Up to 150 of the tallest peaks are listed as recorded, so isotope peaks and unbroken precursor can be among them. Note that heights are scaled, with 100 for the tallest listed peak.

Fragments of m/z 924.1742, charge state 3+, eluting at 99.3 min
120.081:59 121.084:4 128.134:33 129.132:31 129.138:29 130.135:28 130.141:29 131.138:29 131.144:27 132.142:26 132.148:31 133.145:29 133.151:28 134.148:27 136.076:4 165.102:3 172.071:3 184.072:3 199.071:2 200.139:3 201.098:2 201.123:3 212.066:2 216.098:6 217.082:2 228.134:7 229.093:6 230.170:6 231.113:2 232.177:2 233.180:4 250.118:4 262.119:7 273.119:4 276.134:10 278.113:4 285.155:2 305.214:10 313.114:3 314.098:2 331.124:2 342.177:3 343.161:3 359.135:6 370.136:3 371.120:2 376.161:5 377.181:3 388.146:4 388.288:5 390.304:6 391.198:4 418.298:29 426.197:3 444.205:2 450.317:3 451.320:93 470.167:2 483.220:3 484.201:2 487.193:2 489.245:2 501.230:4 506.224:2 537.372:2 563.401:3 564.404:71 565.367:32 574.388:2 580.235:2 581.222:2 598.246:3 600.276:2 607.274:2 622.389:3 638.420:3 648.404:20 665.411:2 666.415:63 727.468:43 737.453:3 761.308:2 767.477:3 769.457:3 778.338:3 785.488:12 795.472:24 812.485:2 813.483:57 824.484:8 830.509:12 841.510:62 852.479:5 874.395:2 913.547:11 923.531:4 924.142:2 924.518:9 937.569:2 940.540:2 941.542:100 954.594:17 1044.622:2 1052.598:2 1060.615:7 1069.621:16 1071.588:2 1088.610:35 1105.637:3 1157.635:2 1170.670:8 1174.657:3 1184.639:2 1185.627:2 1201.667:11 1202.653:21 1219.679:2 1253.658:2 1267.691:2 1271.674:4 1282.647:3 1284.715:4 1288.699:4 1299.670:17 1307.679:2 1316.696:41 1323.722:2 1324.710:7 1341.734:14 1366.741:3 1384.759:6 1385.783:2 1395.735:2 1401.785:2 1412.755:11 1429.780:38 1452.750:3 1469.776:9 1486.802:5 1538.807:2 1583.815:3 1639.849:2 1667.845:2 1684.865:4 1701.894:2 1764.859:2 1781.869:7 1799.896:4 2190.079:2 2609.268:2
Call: [TMTpro]-LFTFQFNNLGNTDINYIK[TMTpro]
Posterior probability: 0.99
Modifications: a TMTpro tag on the N-terminus and a TMTpro tag on K18
Precursor error: +0.7 ppm
Backbone bonds with an ion: 17 of 17
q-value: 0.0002
Organism: Rattus norvegicus
Neutral mass: 2769.501 Da
Stretches of unproven order: none
Marked peaks: {"941.54": "b5", "451.32": "y1", "564.40": "y2", "666.42": "b3", "841.51": "y4", "120.08": "F immonium", "813.48": "b4", "727.47": "y3", "1316.70": "b8", "1429.78": "b9", "1088.61": "b6", "128.13": "reporter", "565.37": "b2", "129.13": "reporter", "132.15": "reporter", "418.30": "b1", "129.14": "reporter", "133.15": "reporter", "130.14": "reporter", "131.14": "reporter", "130.14": "reporter", "133.15": "reporter", "131.14": "reporter", "134.15": "reporter", "132.14": "reporter", "795.47": "b4-H2O", "1202.65": "b7", "648.40": "b3-H2O", "954.59": "y5", "1299.67": "b8-NH3", "1069.62": "y6", "1341.73": "y9", "785.49": "a4", "1412.76": "b9-NH3", "913.55": "a5", "305.21": "cleaved tag", "276.13": "FQ internal", "1469.78": "b10-NH3", "1170.67": "y7", "824.48": "y4-NH3", "262.12": "FN internal", "1060.62": "a6", "1324.71": "y9-NH3", "228.13": "NL internal", "229.09": "NN internal", "216.10": "NT internal", "390.30": "a1", "376.16": "FNN internal", "1486.80": "b10", "1799.90": "b13-NH3", "250.12": "NY-CO internal", "388.15": "GNTD internal", "273.12": "GNT internal", "1288.70": "a8", "136.08": "Y immonium", "1684.87": "b12-NH3", "1284.72": "y8", "121.08": "F immonium isotope", "278.11": "NY internal", "391.20": "INY internal", "342.18": "NNL internal", "172.07": "GN internal", "200.14": "NL-CO internal", "377.18": "TFQ internal", "638.42": "a3", "1583.82": "b11-NH3", "1174.66": "a7", "343.16": "DIN internal", "313.11": "NTD-H2O internal", "537.37": "a2", "199.07": "TD-H2O internal", "1052.60": "y6-NH3", "1401.79": "a9", "1185.63": "b7-NH3", "331.12": "NTD internal", "1267.69": "y8-NH3", "489.25": "FNNL internal", "937.57": "y5-NH3", "1071.59": "b6-NH3", "285.16": "NLG internal", "506.22": "DINY internal", "1323.72": "y9-H2O", "1184.64": "b7-H2O", "217.08": "TD internal", "201.10": "NN-CO internal", "1701.89": "b12", "2190.08": "b16-NH3"}

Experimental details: Sample: Rattus norvegicus. Recorded for this sample: material: hippocampus; time: aged (70 weeks old at start); tmt mix: ethanol gavage and water gavage rats; fraction: 23. Digested with trypsin. Which instrument? Q Exactive HF.